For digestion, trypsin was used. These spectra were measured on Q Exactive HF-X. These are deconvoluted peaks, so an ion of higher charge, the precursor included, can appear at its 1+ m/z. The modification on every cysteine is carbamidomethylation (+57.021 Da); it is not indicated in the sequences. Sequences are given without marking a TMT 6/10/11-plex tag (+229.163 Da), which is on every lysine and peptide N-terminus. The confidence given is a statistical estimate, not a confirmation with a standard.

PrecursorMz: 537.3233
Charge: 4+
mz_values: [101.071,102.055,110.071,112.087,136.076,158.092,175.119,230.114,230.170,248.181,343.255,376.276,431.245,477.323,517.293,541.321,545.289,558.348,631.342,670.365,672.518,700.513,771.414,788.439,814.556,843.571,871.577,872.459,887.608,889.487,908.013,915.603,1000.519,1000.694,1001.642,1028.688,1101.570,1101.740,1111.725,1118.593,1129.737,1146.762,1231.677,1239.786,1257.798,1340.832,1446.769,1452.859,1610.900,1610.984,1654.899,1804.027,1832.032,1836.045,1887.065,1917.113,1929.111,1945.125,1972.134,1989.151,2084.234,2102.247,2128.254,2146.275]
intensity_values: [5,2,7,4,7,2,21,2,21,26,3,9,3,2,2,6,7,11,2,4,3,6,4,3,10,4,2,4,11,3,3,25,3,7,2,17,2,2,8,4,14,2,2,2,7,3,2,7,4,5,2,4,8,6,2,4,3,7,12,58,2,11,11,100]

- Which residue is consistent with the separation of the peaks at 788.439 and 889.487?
  For a gap of 101.048, the match is threonine (T), with residue mass 101.048.

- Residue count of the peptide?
  The peptide is 14 residues long.

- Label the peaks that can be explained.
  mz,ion
175.119,y_1 +R
558.348,y_4 +NLR
788.439,y_6 +TE
889.487,y_7 +T
1118.593,y_9 +TQ
1231.677,y_10 +L
1446.769,y_12 +NT
1804.027,y_13 +K
343.255,b_1 +L
700.513,b_2 +K
814.556,b_3 +N
915.603,b_4 +T
1028.688,b_5 +L
1129.737,b_6 +T
1257.798,b_7 +Q
158.092,y_1-NH3
541.321,y_4-NH3
670.365,y_5-NH3
771.414,y_6-NH3
872.459,y_7-NH3
1000.519,y_8-NH3
1101.570,y_9-NH3
1111.725,b_6-H2O
1239.786,b_7-H2O
1340.832,b_8-H2O
672.518,a_2
887.608,a_4
1000.694,a_5
1101.740,a_6
2146.275,precursor
101.071,imm(Q)
102.055,imm(E)
112.087,imm(R-NH3)
230.170,tag ion

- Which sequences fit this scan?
  LKNTLTQTTENLRR
Confidence: confident